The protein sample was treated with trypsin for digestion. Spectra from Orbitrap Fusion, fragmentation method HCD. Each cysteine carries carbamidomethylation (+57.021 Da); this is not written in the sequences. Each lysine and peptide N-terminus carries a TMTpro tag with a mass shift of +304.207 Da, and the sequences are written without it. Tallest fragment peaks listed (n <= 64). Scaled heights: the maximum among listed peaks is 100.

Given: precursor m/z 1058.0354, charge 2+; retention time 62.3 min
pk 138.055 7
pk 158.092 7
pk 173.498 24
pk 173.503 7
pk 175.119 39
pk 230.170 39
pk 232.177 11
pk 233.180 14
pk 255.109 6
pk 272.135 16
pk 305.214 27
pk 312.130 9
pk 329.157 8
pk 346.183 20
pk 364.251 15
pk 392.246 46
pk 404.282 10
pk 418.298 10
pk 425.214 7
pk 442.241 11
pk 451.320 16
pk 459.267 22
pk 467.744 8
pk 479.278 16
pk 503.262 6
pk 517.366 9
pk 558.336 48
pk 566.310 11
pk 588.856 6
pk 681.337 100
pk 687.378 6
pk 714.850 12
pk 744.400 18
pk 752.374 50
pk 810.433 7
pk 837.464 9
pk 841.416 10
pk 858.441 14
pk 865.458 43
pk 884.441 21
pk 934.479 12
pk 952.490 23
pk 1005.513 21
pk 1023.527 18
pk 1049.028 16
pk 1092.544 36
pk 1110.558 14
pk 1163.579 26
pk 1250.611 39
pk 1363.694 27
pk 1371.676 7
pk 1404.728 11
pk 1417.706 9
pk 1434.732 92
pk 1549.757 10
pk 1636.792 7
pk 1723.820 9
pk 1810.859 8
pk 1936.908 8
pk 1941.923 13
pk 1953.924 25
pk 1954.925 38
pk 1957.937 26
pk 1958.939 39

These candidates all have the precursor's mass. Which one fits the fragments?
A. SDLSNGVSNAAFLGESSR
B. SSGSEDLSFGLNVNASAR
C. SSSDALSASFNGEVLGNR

C
Matched ions (b and y): 3 for A, 7 for B and 27 for C.

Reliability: very high, 99%
Identified fragments: [(158.092, "y1-NH3"), (175.119, "y1"), (272.135, "y2-NH3"), (305.214, "intact tag"), (329.157, "y3-NH3"), (346.183, "y3"), (364.251, "a1"), (392.246, "b1"), (442.241, "y4-NH3"), (459.267, "y4"), (479.278, "b2"), (503.262, "y9^2+"), (558.336, "y5"), (566.310, "b3"), (681.337, "b4"), (687.378, "y6"), (744.400, "y7"), (752.374, "b5"), (837.464, "a6"), (841.416, "y8-NH3"), (858.441, "y8"), (865.458, "b6"), (934.479, "b7-H2O"), (952.490, "b7"), (1005.513, "y9"), (1023.527, "b8"), (1049.028, "precursor-H2O^2+"), (1092.544, "y10"), (1110.558, "b9"), (1163.579, "y11"), (1250.611, "y12"), (1363.694, "y13"), (1371.676, "b11"), (1417.706, "y14-NH3"), (1434.732, "y14"), (1549.757, "y15"), (1636.792, "y16"), (1723.820, "y17")]